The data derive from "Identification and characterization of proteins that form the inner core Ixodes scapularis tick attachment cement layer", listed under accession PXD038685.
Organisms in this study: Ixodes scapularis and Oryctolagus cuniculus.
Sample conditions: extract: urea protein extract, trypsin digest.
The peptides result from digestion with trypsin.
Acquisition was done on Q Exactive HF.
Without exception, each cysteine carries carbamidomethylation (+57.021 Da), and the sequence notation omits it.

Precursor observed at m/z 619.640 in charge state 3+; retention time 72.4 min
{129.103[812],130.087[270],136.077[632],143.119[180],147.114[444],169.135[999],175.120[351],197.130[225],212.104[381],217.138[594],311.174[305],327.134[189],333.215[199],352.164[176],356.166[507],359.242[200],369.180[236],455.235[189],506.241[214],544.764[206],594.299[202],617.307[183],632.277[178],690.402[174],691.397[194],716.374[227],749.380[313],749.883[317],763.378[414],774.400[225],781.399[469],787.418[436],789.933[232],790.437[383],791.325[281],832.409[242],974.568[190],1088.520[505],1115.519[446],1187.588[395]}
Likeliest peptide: IMDPNVVGQEHYDIAR
How sure: 90%
Other possibilities: none
PTMs: none
Molecular formula: C80H125N23O26S
Calculated mass: 1855.8887 Da
Taxon: Ixodes scapularis
Order not fixed by the main ion series: I1-D3, P4-V6, G8-E10, H11-D13, I14-A15
Ions assigned:
ion	m/z
y1	175.120
y3	359.242
y6	774.400
y9	1088.520
y9(2+)	544.764
y10	1187.588
y10(2+)	594.299
y13(2+)	749.380
a2	217.138
internal PNV	311.174
internal DPN	327.134
Y immonium	136.077
y13(2+) 13C	749.883